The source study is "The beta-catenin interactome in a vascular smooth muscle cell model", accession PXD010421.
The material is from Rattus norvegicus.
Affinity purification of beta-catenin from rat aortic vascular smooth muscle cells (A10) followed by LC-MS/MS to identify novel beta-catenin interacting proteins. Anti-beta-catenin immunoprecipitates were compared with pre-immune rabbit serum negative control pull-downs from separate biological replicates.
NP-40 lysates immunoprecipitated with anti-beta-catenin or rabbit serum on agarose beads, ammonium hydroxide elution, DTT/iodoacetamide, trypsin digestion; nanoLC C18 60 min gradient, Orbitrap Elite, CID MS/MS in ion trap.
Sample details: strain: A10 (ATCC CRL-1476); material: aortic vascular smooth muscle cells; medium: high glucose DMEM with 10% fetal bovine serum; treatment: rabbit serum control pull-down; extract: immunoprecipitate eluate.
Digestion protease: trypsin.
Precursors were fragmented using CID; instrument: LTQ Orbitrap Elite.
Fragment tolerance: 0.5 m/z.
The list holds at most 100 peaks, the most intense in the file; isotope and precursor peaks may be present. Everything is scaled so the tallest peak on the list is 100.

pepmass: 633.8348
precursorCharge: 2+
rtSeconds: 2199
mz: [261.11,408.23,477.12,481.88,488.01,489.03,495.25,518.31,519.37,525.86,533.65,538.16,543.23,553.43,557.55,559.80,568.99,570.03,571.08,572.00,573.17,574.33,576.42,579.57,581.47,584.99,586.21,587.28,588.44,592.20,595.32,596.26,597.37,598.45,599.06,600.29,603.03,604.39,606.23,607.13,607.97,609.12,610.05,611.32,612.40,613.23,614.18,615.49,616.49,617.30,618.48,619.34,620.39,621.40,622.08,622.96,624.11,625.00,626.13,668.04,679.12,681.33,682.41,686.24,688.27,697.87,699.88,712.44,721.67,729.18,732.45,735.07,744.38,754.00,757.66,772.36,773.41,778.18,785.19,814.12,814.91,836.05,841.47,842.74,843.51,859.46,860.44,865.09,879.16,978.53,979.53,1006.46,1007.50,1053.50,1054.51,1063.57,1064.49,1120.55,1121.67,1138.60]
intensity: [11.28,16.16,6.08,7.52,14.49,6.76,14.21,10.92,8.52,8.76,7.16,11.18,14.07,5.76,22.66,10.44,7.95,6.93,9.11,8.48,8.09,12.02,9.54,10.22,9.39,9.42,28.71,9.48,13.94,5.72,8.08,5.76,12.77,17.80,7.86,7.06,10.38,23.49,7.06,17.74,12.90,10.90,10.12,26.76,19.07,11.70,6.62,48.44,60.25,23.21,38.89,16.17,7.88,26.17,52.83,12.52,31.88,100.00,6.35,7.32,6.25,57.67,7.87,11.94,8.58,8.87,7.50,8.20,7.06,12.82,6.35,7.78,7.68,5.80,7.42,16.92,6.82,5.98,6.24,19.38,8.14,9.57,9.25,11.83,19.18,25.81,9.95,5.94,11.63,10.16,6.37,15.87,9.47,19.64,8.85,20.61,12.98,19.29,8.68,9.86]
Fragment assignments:
- y(3), 261.11
- y(4), 408.23
- y(5), 495.25
- b(5), 538.16
- parent-H2O²⁺, 625.00
- a(7), 744.38
- b(7), 772.36
- b(7) 13C, 773.41
- b(8)-H2O, 841.47
- b(8), 859.46
- b(8) 13C, 860.44
- b(9), 1006.46
- b(9) 13C, 1007.50
- y(11), 1053.50
- y(11) 13C, 1054.51
- b(10), 1063.57
- b(10) 13C, 1064.49
- b(11), 1120.55
- b(11) 13C, 1121.67
Potential peptides:
1. (cam)-RPVGASFSFGGK - favoured
Observed mass: 1265.655 Da